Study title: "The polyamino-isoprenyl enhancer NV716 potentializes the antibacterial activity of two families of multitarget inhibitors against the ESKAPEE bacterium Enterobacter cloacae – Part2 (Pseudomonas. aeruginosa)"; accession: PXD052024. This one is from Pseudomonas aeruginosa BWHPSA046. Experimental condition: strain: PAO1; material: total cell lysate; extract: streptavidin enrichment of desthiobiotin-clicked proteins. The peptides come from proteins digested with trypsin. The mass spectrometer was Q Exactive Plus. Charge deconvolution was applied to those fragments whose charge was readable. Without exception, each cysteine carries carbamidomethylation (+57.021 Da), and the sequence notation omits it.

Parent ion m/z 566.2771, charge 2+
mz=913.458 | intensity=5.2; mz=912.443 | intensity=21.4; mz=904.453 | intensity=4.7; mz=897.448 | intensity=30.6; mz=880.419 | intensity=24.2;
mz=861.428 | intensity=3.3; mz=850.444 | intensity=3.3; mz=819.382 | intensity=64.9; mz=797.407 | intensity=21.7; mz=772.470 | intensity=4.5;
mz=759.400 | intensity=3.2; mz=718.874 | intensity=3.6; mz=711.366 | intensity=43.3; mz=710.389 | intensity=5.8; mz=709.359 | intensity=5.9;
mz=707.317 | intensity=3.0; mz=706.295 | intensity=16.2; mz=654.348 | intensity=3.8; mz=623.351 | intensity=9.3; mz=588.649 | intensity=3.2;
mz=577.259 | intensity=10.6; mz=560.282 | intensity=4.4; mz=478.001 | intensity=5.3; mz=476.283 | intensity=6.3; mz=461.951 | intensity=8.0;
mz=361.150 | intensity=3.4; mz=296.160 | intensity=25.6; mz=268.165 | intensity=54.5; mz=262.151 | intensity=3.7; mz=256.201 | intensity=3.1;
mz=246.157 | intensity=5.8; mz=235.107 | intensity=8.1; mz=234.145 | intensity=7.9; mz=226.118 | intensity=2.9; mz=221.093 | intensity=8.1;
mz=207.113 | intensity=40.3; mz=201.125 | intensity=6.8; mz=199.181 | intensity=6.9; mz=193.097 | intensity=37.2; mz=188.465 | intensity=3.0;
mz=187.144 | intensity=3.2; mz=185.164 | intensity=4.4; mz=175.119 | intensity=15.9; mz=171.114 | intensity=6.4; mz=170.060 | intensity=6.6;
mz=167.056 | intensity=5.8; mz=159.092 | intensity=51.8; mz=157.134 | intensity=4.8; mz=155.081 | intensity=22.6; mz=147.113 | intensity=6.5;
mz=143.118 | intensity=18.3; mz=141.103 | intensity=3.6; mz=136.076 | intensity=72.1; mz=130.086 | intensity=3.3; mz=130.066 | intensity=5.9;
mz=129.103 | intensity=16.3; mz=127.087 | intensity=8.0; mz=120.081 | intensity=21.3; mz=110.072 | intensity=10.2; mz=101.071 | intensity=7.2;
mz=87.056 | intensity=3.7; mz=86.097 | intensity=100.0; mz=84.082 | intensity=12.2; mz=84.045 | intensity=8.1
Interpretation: AYWGAYSVSK
Conf.: 99%
Precursor error: -0.0 ppm
Explained intensity: 34%
Labelled peaks:
136.076 → immonium Y
159.092 → immonium W
711.366 → y_7
207.113 → a_2
897.448 → y_8
880.419 → y_8-17
129.103 → y_1-18
84.082 → immonium K-17
235.107 → b_2
234.145 → y_2
147.113 → y_1
654.348 → y_6
130.086 → y_1-17